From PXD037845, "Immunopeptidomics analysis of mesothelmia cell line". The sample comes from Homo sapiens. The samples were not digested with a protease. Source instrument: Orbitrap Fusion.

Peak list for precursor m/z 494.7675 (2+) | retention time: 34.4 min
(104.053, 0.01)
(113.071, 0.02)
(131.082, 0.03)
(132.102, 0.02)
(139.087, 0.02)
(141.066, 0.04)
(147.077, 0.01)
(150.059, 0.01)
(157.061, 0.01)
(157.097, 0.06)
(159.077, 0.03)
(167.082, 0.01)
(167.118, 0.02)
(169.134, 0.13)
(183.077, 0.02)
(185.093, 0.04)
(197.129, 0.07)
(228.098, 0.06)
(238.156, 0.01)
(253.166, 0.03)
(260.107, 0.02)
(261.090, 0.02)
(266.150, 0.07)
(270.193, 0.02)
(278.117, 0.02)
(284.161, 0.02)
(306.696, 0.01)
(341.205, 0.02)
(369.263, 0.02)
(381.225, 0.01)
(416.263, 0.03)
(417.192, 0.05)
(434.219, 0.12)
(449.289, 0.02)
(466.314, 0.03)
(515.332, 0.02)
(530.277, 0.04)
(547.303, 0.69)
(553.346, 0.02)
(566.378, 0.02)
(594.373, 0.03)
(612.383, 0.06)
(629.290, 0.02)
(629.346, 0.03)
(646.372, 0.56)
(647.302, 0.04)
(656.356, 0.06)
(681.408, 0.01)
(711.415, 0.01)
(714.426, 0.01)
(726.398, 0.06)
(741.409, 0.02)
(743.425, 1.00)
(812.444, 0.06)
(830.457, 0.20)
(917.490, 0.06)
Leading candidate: ASSPVLRQM
Probability: 0.99
Alternative assignments: none found
PTMs: none
Formula: C41H73N13O13S
Bonds covered: 8 of 8
Protein match: Nuclear receptor coactivator 1 (NCOA1, Q15788)
Position in protein: 556-564
Organism: Homo sapiens
Measured neutral mass: 987.520 Da
Order not shown by the fragments: none
Annotated peaks: 150.059: y1, 278.117: y2, 434.219: y3, 547.303: y4, 646.372: y5, 743.425: y6, 830.457: y7, 917.490: y8, 159.077: b2, 711.415: b7, 260.107: y2-H2O, 261.090: y2-NH3, 417.192: y3-NH3, 530.277: y4-NH3, 629.346: y5-NH3, 726.398: y6-NH3, 812.444: y7-H2O, 141.066: b2-H2O, 228.098: b3-H2O, 131.082: a2, 157.097: int(SP-CO), 167.082: int(SP-H2O), 169.134: int(PV-CO), 185.093: int(SP), 197.129: int(PV), 266.150: int(SPV-H2O), 270.193: int(LR), 284.161: int(SPV), 369.263: int(VLR), 466.314: int(PVLR), 594.373: int(PVLRQ), 104.053: M immonium